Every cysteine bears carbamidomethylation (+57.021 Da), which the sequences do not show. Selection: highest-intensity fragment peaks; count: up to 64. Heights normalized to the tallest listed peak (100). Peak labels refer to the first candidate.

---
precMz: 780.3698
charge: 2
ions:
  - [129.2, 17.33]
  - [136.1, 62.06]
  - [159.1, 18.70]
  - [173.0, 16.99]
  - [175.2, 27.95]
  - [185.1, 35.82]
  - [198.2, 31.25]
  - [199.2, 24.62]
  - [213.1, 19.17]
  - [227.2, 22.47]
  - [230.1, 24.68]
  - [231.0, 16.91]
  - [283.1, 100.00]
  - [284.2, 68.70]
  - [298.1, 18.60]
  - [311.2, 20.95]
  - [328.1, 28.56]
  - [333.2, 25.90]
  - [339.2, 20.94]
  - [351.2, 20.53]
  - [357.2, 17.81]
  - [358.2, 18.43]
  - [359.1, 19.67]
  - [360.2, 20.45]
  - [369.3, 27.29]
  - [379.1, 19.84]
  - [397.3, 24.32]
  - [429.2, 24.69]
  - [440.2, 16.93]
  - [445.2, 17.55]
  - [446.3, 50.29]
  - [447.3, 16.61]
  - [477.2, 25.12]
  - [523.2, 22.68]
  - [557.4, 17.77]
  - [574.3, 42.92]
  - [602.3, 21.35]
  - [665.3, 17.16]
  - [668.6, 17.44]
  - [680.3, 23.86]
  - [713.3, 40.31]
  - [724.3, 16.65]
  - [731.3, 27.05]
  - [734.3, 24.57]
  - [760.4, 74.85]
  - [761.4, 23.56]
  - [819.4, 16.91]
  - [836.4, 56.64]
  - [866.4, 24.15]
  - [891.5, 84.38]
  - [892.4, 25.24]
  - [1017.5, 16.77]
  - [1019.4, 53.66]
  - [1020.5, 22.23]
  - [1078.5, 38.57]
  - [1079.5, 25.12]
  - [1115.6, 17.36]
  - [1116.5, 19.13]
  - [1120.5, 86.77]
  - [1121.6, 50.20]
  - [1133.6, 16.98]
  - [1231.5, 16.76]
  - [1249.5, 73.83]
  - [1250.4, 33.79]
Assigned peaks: 175.2: y1; 333.2: y3; 446.3: y4; 574.3: y5; 760.4: y6; 891.5: y7; 1019.4: y8; 1120.5: y9; 1249.5: y10; 311.2: b2; 440.2: b3; 557.4: y5-NH3; 523.2: b4-H2O; 283.1: a2; 136.1: imm(Y); 159.1: imm(W); 447.3: y4 M+1; 761.4: y6 M+1; 892.4: y7 M+1; 1020.5: y8 M+1; 1121.6: y9 M+1; 1250.4: y10 M+1
Best match: FYETQMWQIASR
Match probability: 99%
Modifications: none; Calculated monoisotopic mass: 1558.7238 Da; Precursor error: +0.8 ppm; Share of listed intensity explained: 48%; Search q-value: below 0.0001; Measured neutral mass: 1558.725 Da; Order not fixed by the main ion series: F1-Y2, A10-S11

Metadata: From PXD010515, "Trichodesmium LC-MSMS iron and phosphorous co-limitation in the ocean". Species sampled: Trichodesmium erythraeum IMS101. Experimental condition: strain: IMS101. The protein sample was treated with trypsin for digestion. The peptides were measured on Orbitrap Fusion. MS2 resolution: low (0.5 m/z tolerance).